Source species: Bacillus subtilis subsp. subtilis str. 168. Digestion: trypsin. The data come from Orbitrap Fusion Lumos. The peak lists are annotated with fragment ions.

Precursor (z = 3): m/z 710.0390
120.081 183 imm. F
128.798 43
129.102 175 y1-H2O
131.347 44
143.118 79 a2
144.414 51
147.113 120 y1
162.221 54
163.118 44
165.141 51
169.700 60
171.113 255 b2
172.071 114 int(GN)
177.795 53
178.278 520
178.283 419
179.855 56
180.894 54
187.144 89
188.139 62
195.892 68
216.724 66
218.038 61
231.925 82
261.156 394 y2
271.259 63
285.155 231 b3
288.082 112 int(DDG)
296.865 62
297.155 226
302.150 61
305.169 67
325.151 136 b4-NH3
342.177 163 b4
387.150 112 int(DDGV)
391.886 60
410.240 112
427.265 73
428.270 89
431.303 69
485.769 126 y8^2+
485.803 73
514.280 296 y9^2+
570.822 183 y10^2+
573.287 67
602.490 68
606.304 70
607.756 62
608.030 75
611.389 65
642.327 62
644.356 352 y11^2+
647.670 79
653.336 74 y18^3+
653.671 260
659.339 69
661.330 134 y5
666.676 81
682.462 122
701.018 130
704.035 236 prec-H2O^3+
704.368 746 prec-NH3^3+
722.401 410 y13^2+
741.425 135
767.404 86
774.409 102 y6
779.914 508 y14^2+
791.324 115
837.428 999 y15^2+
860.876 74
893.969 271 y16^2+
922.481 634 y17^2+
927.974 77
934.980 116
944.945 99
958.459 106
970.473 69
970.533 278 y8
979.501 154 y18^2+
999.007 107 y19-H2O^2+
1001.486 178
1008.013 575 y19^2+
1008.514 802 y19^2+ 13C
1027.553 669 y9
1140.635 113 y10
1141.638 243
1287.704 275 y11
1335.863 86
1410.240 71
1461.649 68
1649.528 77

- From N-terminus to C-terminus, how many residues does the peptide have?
  Residue count: 20.

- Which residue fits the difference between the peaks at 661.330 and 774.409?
  Observed difference: 113.079. Matching residue: leucine or isoleucine (L/I). Residue mass: 113.084.

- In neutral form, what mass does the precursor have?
  In daltons, 2127.095, from (m/z − 1.00728) × 3.

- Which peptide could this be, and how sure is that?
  {"IGNGLDDGVFLGPVIREDNK": "very high, 99%"}